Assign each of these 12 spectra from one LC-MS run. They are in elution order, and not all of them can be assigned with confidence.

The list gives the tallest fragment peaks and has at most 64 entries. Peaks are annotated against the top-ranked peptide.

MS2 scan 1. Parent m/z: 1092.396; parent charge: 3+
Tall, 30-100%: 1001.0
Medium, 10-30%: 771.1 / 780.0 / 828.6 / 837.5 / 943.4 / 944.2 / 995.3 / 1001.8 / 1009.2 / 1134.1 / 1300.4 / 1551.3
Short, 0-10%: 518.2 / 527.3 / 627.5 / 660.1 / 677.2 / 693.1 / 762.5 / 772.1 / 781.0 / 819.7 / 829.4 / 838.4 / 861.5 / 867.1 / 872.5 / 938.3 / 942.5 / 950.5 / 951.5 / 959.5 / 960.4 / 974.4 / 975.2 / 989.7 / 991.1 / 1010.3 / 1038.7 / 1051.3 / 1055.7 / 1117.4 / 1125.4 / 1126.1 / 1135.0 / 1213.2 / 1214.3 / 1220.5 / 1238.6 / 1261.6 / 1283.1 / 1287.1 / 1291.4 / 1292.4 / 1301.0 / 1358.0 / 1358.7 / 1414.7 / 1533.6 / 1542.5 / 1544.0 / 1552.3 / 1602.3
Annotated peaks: y12²⁺ 780.0 | y15²⁺ 959.5 | y18²⁺ 1134.1 | y21²⁺ 1300.4 | y22²⁺ 1358.0 | y23²⁺ 1414.7 | y25³⁺ 1001.0 | b6 677.2 | b12 1358.7 | b21²⁺ 1238.6 | b22²⁺ 1287.1 | b26²⁺ 1551.3 | y13-H2O²⁺ 828.6 | y15-H2O²⁺ 950.5 | b7 or y13²⁺ 837.5
Sequence: C[Carbamidomethyl]N[Deamidated]GDNDC[Carbamidomethyl]GDFSDEDDC[Carbamidomethyl]ESEPRPPC[Carbamidomethyl]RDR
Confidence: 0.40
Alternatives: C[Carbamidomethyl]NGDN[Deamidated]DC[Carbamidomethyl]GDFSDEDDC[Carbamidomethyl]ESEPRPPC[Carbamidomethyl]RDR - 0.05
Same sequence; the site is what is uncertain.

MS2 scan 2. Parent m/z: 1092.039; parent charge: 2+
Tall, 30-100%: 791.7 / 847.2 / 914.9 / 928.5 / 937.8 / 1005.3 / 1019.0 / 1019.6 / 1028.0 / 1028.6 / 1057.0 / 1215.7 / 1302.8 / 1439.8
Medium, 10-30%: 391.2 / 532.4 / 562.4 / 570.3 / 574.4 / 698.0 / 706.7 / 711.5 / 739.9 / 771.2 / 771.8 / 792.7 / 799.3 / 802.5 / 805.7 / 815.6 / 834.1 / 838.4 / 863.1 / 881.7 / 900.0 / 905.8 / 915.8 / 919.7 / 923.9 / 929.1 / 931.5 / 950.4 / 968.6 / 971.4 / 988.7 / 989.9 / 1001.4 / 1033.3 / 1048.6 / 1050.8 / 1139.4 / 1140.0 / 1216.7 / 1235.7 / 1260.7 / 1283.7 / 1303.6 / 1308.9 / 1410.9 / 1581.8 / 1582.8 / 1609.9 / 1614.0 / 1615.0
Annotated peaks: y4 574.4 | y8 968.6 | y13 1614.0 | b5 570.3 | b8 931.5 | b10 1215.7 | b11 1302.8 | b12 1439.8 | b14 1609.9 | b14²⁺ 805.7 | b16²⁺ 937.8 | b17²⁺ 1019.0 | y10-NH3 1235.7 | a7 802.5 | b10 iso1 1216.7 | b11 iso1 1303.6 | y13 iso1 1615.0
Sequence: [Formyl]-NLASRPYTFHSHGITYYK
Confidence: 0.85
Alternatives: none
PTMs: formylation on the N-terminus
Share of listed intensity explained: 26%

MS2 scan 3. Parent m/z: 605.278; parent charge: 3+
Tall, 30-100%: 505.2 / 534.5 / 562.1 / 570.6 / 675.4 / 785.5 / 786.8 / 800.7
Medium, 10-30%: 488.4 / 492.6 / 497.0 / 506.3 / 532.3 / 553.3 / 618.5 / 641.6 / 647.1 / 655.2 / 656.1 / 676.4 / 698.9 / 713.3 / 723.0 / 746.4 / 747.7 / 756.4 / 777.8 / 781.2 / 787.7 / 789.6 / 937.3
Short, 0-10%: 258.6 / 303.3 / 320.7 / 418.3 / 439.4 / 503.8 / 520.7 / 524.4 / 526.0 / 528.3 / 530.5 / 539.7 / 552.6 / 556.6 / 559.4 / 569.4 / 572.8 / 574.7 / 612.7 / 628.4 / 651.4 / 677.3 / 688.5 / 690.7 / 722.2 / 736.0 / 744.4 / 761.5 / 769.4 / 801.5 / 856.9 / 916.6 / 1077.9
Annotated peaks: y2 303.3 | y3 418.3 | y4 505.2 | y5 618.5 | y6 675.4 | y7 746.4 | y8²⁺ 439.4 | y14²⁺ 777.8 | b5 651.4 | b8 937.3 | b9²⁺ 534.5 | b10²⁺ 570.6 | b12²⁺ 655.2 | b13²⁺ 698.9 | b14²⁺ 756.4 | y4 iso1 506.3 | y6 iso1 676.4
Sequence: M[Oxidation]LFDKN[Deamidated]GNMAGISDQR
Confidence: 0.75
Alternatives: M[Oxidation]LFDKNGN[Deamidated]MAGISDQR - 0.15
Same sequence; the site is what is uncertain.

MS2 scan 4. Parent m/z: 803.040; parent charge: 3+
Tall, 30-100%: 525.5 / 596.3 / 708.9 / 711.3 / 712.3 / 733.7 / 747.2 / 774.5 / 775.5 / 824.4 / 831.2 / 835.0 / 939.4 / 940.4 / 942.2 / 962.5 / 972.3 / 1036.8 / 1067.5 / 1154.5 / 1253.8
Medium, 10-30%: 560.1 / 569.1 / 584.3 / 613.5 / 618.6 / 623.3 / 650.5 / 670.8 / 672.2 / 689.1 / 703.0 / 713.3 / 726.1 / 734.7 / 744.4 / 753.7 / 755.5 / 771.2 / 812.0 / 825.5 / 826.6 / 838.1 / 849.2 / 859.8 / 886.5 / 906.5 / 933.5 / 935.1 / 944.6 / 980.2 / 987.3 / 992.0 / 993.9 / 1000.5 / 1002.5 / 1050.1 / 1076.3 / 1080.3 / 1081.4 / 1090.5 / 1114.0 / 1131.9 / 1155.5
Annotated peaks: y5 596.3 | y6 711.3 | y7 824.4 | y8 939.4 | y9 1067.5 | y10 1154.5 | y14²⁺ 838.1 | b9 1090.5 | b11²⁺ 670.8 | b14²⁺ 849.2 | b15²⁺ 906.5 | b16²⁺ 942.2 | y6 iso1 712.3 | y7 iso1 825.5 | y8 iso1 940.4 | y10 iso1 1155.5
Sequence: LKTQFN[Deamidated]NNEYSQDLDAYNTK
Confidence: 0.35
Alternatives: LKTQFNNN[Deamidated]EYSQDLDAYNTK - 0.30; LKTQFNN[Deamidated]NEYSQDLDAYNTK - 0.20; LKTQ[Deamidated]FNNNEYSQDLDAYNTK - 0.10
Same sequence; the site is what is uncertain.

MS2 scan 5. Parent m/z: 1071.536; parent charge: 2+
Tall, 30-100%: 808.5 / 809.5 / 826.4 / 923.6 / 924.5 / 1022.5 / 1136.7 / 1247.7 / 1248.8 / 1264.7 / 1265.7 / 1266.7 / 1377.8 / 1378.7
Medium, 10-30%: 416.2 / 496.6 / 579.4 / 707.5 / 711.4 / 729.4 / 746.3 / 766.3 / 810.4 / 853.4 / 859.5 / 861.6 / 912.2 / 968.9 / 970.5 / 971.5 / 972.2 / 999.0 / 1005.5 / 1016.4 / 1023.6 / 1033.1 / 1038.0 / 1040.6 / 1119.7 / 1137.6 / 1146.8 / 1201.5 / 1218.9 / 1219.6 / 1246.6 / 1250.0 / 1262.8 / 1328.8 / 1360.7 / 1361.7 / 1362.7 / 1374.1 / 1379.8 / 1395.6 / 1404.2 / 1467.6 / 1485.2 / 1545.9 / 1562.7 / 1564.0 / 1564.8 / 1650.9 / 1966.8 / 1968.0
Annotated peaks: y3 416.2 | y4 579.4 | y5 707.5 | y6 808.5 | y7 923.6 | y8 1022.5 | y9 1136.7 | y10 1264.7 | y11 1377.8 | y13 1650.9 | y13²⁺ 826.4 | y14²⁺ 861.6 | y15²⁺ 912.2 | y17²⁺ 999.0 | b10 1005.5 | b15 1562.7 | y10-H2O 1246.6 | y10-NH3 1247.7 | y11-NH3 1360.7 | b8-H2O 746.3 | b9-H2O 859.5 | b11 or y9-NH3 1119.7 | y6 iso1 809.5 | y7 iso1 924.5 | y8 iso1 1023.6 | y9 iso1 1137.6 | y10-NH3 iso1 1248.8 | y10 iso1 1265.7 | y11-NH3 iso1 1361.7 | y11 iso1 1378.7
Sequence: SGSSTASWIQNVDTKYQIR isolated at M+1
Confidence: 0.99
Alternatives: none
PTMs: none
Share of listed intensity explained: 68%

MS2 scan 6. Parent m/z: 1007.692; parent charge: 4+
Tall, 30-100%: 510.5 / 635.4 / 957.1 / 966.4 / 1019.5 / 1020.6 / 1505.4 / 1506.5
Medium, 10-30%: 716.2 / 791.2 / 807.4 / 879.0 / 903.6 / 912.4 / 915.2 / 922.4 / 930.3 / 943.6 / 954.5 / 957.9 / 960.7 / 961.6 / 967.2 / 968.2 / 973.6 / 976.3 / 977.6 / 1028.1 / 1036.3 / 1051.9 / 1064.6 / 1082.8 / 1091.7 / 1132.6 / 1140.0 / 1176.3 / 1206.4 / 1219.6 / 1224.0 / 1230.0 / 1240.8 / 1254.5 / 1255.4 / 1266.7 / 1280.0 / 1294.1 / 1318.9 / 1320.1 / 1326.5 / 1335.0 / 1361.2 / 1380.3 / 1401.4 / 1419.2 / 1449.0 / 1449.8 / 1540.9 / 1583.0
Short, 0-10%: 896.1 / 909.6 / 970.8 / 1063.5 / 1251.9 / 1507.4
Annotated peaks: y5 635.4 | y7 807.4 | y8 922.4 | y9 1019.5 | y9²⁺ 510.5 | y10 1132.6 | b11 1219.6 | b23²⁺ 1318.9 | b25²⁺ 1449.0 | b25³⁺ 966.4 | b26²⁺ 1505.4 | b10 or y18²⁺ 1063.5 | y9 iso1 1020.6
Sequence: GDAVC[Carbamidomethyl]TESGWRPLPSC[Carbamidomethyl]EEKSC[Carbamidomethyl]DNPYIPN[Deamidated]GDYSPLR
Confidence: 0.85
Alternatives: none
PTMs: carbamidomethylation on C5, carbamidomethylation on C16, carbamidomethylation on C21 and deamidation on N28
Share of listed intensity explained: 38%

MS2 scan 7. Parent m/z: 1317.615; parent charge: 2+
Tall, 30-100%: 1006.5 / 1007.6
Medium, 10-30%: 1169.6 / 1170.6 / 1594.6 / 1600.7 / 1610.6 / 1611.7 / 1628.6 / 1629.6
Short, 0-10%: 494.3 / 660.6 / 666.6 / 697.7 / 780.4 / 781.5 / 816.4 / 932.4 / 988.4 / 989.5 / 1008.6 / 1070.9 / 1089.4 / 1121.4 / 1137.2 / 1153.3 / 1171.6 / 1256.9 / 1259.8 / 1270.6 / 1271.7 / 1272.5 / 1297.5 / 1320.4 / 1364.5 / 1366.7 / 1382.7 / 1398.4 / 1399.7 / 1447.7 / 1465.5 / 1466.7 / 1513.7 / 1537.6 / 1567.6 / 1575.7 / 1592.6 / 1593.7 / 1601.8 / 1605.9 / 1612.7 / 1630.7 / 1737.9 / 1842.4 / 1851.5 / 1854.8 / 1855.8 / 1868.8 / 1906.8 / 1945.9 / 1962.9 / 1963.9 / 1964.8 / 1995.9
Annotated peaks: y4 494.3 | y7 780.4 | y9 1006.5 | y10 1169.6 | y11 1270.6 | y13 1513.7 | y14 1600.7 | y17 1962.9 | b8 816.4 | b10 1121.4 | b12 1364.5 | b13 1465.5 | b14 1628.6 | b16 1854.8 | y9-H2O 988.4 | y17-NH3 1945.9 | b13-H2O 1447.7 | b14-H2O 1610.6 | b14-NH3 1611.7 | b18-NH3 1995.9 | y9 iso1 1007.6 | y10 iso1 1170.6 | b13 iso1 1466.7 | y14 iso1 1601.8 | b14-NH3 iso1 1612.7 | b14 iso1 1629.6 | b16 iso1 1855.8 | y17 iso1 1963.9
Sequence: NTEILTGSW[Dioxidation]SDQTYPEGTQAIYK
Confidence: 0.90
Alternatives: none
PTMs: dioxidation on W9
Share of listed intensity explained: 70%

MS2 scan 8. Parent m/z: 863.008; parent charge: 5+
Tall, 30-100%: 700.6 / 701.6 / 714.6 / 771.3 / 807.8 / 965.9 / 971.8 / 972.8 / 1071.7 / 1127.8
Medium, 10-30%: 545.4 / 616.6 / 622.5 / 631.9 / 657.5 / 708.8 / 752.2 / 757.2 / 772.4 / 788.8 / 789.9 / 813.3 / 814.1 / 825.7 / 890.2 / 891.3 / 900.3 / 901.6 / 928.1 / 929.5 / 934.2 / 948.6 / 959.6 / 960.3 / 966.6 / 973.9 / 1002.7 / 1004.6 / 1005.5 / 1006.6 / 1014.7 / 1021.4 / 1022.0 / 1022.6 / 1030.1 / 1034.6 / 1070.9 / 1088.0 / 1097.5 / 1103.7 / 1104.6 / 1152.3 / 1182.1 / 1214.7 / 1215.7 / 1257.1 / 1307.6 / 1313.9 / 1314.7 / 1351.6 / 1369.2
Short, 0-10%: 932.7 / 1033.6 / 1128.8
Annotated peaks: y5 545.4 | y7 771.3 | y13²⁺ 700.6 | y17²⁺ 929.5 | b18²⁺ 1014.7 | b19²⁺ 1070.9 | b19³⁺ 714.6 | b20²⁺ 1127.8 | b26³⁺ 971.8 | b24³⁺ or b16²⁺ 900.3 | y7 iso1 772.4
Sequence: YRLHDNQN[Deamidated]GWSGDSAPVELILSDETLPAPEFSPEPESGR
Confidence: 0.65
Alternatives: YRLHDN[Deamidated]QNGWSGDSAPVELILSDETLPAPEFSPEPESGR - 0.10
Same sequence; the site is what is uncertain.

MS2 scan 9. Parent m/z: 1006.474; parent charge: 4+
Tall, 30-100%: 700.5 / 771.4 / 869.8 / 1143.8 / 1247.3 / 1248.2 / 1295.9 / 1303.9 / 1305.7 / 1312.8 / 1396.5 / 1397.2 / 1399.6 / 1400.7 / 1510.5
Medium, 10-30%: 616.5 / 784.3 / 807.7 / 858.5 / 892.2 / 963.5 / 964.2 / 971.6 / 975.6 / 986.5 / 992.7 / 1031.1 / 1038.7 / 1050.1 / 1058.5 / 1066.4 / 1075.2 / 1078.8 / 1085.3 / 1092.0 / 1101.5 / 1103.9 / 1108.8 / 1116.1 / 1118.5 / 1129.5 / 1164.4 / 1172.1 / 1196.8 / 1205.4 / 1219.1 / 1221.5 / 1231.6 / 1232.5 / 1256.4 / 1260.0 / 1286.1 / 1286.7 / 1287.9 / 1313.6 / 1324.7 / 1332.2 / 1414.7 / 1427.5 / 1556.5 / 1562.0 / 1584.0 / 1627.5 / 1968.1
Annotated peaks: y7 771.4 | y8 858.5 | y11 1231.6 | y11²⁺ 616.5 | y13 1399.6 | y13²⁺ 700.5 | y15²⁺ 807.7 | b13 1414.7 | b22²⁺ 1205.4 | b24²⁺ 1312.8 | b9-H2O 1066.4 | b19-H2O²⁺ 1031.1 | b22-H2O²⁺ 1196.8 | b23-H2O²⁺ 1247.3 | b11 or b23²⁺ 1256.4 | y36³⁺ or b24-H2O²⁺ 1303.9 | b26²⁺ or b13-H2O 1396.5 | y13 iso1 1400.7
Sequence: LHDNQNGW[Dioxidation]SGDSAPVELILSDETLPAPEFSPEPESGR
Confidence: 0.30
Alternatives: none

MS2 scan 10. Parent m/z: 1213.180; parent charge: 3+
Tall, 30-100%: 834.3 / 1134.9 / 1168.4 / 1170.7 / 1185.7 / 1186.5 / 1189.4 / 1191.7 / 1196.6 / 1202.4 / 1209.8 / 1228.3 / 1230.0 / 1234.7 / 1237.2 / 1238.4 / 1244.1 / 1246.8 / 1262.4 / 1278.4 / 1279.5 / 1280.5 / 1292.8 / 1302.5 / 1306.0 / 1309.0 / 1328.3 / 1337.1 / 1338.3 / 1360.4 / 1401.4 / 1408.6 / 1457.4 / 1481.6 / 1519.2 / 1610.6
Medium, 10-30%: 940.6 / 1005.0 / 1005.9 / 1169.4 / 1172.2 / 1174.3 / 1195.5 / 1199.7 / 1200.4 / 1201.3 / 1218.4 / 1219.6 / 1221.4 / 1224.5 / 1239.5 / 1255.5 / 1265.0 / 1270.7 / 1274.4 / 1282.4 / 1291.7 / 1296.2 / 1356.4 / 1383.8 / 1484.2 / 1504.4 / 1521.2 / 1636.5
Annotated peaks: y11 1224.5 | y13 1481.6 | y20²⁺ 1134.9 | y21²⁺ 1191.7 | y23²⁺ 1309.0 | y24²⁺ 1337.1 | y28²⁺ 1610.6 | b10 1168.4 | b11 1255.5 | b10 iso1 1169.4
Sequence: EASEC[Carbamidomethyl]EEEGFSIC[Carbamidomethyl]VEVN[Deamidated]GKEQTMSEC[Carbamidomethyl]EAGALR isolated at M+1
Confidence: 0.65
Alternatives: EASEC[Carbamidomethyl]EEEGFSIC[Carbamidomethyl]VEVNGKEQTMSEC[Carbamidomethyl]EAGALR isolated at M+2 - 0.20
Either deamidation, or the instrument picked a heavier isotope.

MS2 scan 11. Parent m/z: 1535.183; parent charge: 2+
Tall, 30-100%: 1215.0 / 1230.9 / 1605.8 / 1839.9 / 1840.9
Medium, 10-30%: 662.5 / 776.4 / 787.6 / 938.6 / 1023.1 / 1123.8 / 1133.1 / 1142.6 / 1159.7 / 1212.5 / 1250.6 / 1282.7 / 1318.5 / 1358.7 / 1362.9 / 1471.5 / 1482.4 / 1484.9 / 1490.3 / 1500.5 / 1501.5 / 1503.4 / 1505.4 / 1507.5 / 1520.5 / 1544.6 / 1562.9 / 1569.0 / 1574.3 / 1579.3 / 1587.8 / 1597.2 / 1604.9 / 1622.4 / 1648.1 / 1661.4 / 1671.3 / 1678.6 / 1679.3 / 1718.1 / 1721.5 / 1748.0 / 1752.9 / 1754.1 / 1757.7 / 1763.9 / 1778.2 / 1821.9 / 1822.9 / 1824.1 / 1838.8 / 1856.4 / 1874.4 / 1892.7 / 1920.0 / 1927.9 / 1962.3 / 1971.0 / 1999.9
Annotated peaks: y7 662.5 | y9 938.6 | y11 1142.6 | y13 1358.7 | y15 1605.8 | y16 1752.9 | y17 1839.9 | y21²⁺ 1133.1 | y22²⁺ 1215.0 | b16 1927.9 | y15-H2O 1587.8 | y17-H2O 1821.9 | y16 iso1 1754.1 | y17 iso1 1840.9
Sequence: YTTFEYPNTISFSC[Carbamidomethyl]N[Deamidated]TGFYLNGADSAK
Confidence: 0.85
Alternatives: none
PTMs: carbamidomethylation on C14 and deamidation on N15
Share of listed intensity explained: 36%

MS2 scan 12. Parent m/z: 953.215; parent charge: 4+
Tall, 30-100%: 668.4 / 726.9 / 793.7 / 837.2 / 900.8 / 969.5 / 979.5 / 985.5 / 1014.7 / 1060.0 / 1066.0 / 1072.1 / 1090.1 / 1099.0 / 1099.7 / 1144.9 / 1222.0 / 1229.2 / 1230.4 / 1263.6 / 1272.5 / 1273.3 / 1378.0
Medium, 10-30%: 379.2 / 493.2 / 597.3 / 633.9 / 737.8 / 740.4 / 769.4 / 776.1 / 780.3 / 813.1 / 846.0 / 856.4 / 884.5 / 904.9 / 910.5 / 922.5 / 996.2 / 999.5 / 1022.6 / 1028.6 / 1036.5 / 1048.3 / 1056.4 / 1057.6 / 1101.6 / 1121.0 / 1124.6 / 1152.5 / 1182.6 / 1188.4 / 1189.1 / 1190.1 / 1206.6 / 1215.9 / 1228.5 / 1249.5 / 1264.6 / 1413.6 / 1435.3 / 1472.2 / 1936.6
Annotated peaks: y3 379.2 | y5 597.3 | y6 668.4 | y7 769.4 | y8 856.4 | y9 969.5 | y10 1056.4 | y12²⁺ 633.9 | y19²⁺ 1036.5 | b8 996.2 | b14²⁺ 813.1 | b17²⁺ 985.5 | b19²⁺ 1099.0 | b21²⁺ 1229.2 | b22²⁺ 1272.5 | b24²⁺ 1378.0 | b27³⁺ 1014.7 | b28³⁺ 1048.3 | b29³⁺ 1072.1 | b30³⁺ 1121.0 | b31³⁺ 1144.9 | b32³⁺ 1188.4 | b19-H2O²⁺ 1090.1 | b22-H2O²⁺ 1263.6 | y11-NH3 or a10 1152.5 | y33³⁺ or b33³⁺ 1222.0
Sequence: FATTFYQHLADSKNDN[Deamidated]DNIFLSPLSISTAFAMTK
Confidence: 0.40
Alternatives: FATTFYQHLADSKN[Deamidated]DNDNIFLSPLSISTAFAMTK - 0.35; FATTFYQ[Deamidated]HLADSKNDNDNIFLSPLSISTAFAMTK - 0.10; FATTFYQHLADSKNDNDN[Deamidated]IFLSPLSISTAFAMTK - 0.10
Same sequence; the site is what is uncertain.

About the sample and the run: This one is from Homo sapiens. Sample details: material: blood plasma, immunodepleted of 14 abundant proteins. The protease here was trypsin. Run on LTQ Orbitrap Elite, fragmented with CID. Low-resolution MS/MS; allow 0.5 m/z on fragment masses.